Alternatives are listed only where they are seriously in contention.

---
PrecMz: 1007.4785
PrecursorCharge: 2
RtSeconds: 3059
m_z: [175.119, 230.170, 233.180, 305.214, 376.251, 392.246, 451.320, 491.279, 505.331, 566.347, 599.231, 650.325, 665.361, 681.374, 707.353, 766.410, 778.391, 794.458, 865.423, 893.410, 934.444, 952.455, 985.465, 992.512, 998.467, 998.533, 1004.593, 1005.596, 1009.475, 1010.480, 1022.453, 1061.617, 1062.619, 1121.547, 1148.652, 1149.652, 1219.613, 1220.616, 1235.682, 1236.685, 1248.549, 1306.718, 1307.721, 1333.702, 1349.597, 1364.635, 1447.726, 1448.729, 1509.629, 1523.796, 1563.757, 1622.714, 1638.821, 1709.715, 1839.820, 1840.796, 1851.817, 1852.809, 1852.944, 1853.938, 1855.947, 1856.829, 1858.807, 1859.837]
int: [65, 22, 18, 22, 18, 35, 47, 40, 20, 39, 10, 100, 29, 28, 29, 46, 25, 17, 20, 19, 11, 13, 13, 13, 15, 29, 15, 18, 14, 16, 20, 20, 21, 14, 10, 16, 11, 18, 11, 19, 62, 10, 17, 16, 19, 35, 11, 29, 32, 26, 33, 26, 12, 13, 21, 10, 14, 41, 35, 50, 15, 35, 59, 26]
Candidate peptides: {"[TMTpro]-SIC[Carbamidomethyl]TPEEQDFVNDR": "very strong"}
Modified residues: a TMTpro tag on the N-terminus and carbamidomethylation on C3
Formula: C78[13C]7H133N21[15N]2O31S
Monoisotopic mass: 2012.9434 Da
Mass error: -0.5 ppm
Matched intensity: 36%
Species: Mus musculus
What each peak is: {"y1": 175.119, "y5": 650.325, "y7": 893.410, "y8": 1022.453, "y10": 1248.549, "y11": 1349.597, "y12": 1509.629, "y13": 1622.714, "b1": 392.246, "b2": 505.331, "b3": 665.361, "b4": 766.410, "b6": 992.512, "b7": 1121.547, "b9": 1364.635, "prec-H2O²⁺": 998.467, "int PEEQD": 599.231, "whole tag": 305.214}

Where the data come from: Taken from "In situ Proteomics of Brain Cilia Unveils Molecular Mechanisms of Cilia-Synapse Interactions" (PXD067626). This one is from Mus musculus. Recorded for this sample: extract: streptavidin-enriched biotinylated proteins; fraction: fraction 2. Proteins were digested with trypsin. Fragmentation was done with HCD.